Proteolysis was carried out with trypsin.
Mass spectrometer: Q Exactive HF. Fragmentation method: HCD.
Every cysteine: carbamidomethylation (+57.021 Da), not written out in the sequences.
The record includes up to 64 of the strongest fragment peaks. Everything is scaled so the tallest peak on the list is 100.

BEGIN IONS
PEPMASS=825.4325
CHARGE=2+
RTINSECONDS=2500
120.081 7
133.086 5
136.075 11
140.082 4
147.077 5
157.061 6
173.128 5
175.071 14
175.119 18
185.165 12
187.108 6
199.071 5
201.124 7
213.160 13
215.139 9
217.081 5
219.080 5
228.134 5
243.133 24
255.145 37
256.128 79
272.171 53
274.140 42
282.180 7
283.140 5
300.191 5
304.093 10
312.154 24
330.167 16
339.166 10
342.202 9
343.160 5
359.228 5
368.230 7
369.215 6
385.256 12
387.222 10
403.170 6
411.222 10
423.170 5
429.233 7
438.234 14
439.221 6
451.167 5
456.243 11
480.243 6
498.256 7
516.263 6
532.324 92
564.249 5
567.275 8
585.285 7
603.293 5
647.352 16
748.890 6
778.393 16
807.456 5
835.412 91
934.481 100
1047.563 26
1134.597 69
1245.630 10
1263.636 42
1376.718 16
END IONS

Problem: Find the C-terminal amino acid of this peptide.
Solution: That is arginine (R).

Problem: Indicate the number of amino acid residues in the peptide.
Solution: The peptide has 15 residues.

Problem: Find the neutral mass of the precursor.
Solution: 1648.850 Da. Working: subtract the proton mass 1.00728 from the m/z, then multiply by 2.

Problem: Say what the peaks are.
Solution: 120.081 [imm. F], 147.077 [a2], 157.061 [b2-H2O], 173.128 [internal-SI-CO], 175.071 [b2], 175.119 [y1], 185.165 [internal-VL-CO], 187.108 [internal-SV], 199.071 [internal-ES-H2O], 201.124 [internal-SI], 213.160 [internal-VL], 215.139 [internal-LE-CO], 217.081 [internal-ES], 243.133 [internal-LE], 255.145 [y2-NH3], 256.128 [b3-H2O], 272.171 [y2], 274.140 [b3], 282.180 [internal-SVL-H2O], 300.191 [internal-SVL], 304.093 [internal-GMD], 312.154 [internal-LES-H2O], 330.167 [internal-LES], 342.202 [internal-VLE], 359.228 [a4], 368.230 [y3-NH3], 369.215 [b4-H2O], 385.256 [y3], 387.222 [b4], 429.233 [internal-SVLE], 451.167 [internal-GMDF], 498.256 [b5-H2O], 516.263 [b5], 532.324 [y4], 585.285 [b6-H2O], 603.293 [b6], 647.352 [y5], 778.393 [y6], 835.412 [y7], 934.481 [y8], 1047.563 [y9], 1134.597 [y10], 1245.630 [y11-H2O], 1263.636 [y11], 1376.718 [y12]

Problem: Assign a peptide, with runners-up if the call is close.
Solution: SSVLESIVGMDFLPR (confidence 99%)

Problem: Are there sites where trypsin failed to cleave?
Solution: Count: 0.

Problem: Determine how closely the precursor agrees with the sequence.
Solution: The m/z calculates to 825.4320, so the error is +0.6 ppm.

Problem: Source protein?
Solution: Dynamin-like protein (PF3D7_1145400, Q8IHR4), residues 44 to 58.